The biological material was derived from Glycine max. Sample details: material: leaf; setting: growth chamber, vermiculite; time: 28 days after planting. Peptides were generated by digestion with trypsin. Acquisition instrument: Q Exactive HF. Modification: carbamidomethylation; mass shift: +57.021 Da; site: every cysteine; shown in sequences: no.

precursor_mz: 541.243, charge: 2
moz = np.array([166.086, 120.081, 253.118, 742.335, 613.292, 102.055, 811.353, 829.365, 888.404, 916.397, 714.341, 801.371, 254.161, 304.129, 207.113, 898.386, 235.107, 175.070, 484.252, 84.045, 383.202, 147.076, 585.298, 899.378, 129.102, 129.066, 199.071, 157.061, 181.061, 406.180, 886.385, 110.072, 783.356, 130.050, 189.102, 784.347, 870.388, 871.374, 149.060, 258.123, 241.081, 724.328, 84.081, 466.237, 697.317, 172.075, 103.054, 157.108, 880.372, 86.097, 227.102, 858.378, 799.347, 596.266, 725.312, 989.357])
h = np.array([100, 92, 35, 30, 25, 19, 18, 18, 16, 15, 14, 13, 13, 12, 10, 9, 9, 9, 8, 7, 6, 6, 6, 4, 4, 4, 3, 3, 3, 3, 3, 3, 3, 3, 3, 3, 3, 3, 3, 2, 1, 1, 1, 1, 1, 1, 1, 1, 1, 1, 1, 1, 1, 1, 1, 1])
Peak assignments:
166.086  y1 +F
253.118  y2 +S
254.161  b2 +RP
383.202  b3 +E
484.252  b4 +T
613.292  b5 +E
742.335  b6 +E
829.365  b7 +S
916.397  b8 +S
235.107  y2-H2O
466.237  b4-H2O
596.266  b5-NH3
724.328  b6-H2O
725.312  b6-NH3
811.353  b7-H2O
406.180  b7-H2O^2+
898.386  b8-H2O
899.378  b8-NH3
585.298  a5
714.341  a6
801.371  a7
888.404  a8
147.076  int(SS-CO)
157.061  int(SS-H2O)
175.070  int(SS)
227.102  int(PE)
84.045  Imm-E-H2O
102.055  Imm-E
120.081  Imm-F
Proposed sequence: RPETEESSF
Certainty: very strong
Modifications: none; Molecular formula: C45H68N12O19; Cleavages seen: 7 of 8; Order not fixed by the main ion series: R1-P2